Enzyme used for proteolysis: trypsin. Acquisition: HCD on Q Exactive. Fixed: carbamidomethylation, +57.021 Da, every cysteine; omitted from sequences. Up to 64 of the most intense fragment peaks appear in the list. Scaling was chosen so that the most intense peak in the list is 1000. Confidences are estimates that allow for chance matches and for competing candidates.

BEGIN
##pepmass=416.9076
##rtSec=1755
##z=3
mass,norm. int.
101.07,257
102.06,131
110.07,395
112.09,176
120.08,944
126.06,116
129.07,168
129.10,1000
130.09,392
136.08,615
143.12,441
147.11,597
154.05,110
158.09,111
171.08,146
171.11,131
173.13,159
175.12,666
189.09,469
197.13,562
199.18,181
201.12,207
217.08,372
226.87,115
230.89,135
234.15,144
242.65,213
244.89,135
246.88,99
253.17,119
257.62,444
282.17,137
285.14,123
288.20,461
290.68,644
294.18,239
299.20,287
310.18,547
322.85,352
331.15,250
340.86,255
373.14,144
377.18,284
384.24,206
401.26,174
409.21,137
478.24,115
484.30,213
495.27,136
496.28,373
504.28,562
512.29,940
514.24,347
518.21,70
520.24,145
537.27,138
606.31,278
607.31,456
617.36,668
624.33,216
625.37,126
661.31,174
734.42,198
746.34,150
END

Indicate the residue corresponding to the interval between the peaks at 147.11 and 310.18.
Peak-to-peak difference 163.07; matches tyrosine (Y), residue mass 163.06.

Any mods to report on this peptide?
No, none.

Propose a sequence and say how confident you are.
LRNQLQSVYK (0.99)

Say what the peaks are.
101.07 = Q immonium | 112.09 = R-NH3 immonium | 129.10 = y1-H2O | 130.09 = y1-NH3 | 136.08 = Y immonium | 147.11 = y1 | 253.17 = b2-NH3 | 310.18 = y2 | 384.24 = b3 | 484.30 = a4 | 495.27 = b4-NH3 | 496.28 = y4 | 512.29 = b4 | 607.31 = y5-NH3 | 624.33 = y5

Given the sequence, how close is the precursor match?
Compared with the calculated m/z (416.9068), the error amounts to +1.9 ppm.

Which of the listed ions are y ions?
y1, y2, y4 and y5.